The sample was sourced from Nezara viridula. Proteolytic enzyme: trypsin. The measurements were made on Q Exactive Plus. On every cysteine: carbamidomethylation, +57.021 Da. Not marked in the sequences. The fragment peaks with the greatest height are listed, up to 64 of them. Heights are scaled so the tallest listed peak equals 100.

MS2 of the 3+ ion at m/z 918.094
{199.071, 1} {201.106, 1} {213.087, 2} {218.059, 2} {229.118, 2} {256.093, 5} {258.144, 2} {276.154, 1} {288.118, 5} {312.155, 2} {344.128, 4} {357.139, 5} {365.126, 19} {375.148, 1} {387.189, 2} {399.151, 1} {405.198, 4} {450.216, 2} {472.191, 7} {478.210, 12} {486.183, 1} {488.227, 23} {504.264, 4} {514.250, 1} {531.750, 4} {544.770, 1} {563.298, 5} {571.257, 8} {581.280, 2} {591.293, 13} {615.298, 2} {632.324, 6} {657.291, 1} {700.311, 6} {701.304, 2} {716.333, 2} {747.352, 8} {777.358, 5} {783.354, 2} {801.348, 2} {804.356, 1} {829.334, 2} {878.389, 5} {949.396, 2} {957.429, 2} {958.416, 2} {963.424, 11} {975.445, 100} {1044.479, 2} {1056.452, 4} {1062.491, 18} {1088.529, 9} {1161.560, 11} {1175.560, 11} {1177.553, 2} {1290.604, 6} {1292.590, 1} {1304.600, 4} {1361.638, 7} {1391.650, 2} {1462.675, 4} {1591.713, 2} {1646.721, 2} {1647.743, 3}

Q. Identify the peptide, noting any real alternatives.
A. CGFLIGEGEVVETGESLPMDQVEEK
Confidence: almost certain, 99%

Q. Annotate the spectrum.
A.
m/z 218.06: b_2
m/z 229.12: EV internal
m/z 258.14: y_2-H2O
m/z 276.15: y_2
m/z 288.12: ETG internal
m/z 344.13: PMD internal
m/z 365.13: b_3
m/z 375.15: TGES internal
m/z 387.19: y_3-H2O
m/z 405.20: y_3
m/z 450.22: a_4
m/z 478.21: b_4
m/z 488.23: y_8++
m/z 504.26: y_4
m/z 544.77: y_9++
m/z 563.30: a_5
m/z 571.26: PMDQV internal
m/z 591.29: b_5
m/z 615.30: y_5-NH3
m/z 632.32: y_5
m/z 747.35: y_6
m/z 777.36: b_7
m/z 878.39: y_7
m/z 957.43: y_8-H2O
m/z 958.42: y_8-NH3
m/z 963.42: b_9
m/z 975.45: y_8
m/z 1044.48: b_10-H2O
m/z 1062.49: b_10
m/z 1088.53: y_9
m/z 1161.56: b_11
m/z 1175.56: y_10
m/z 1290.60: b_12
m/z 1304.60: y_11
m/z 1391.65: b_13
m/z 1462.68: y_13
m/z 1591.71: y_14
m/z 1646.72: b_16-H2O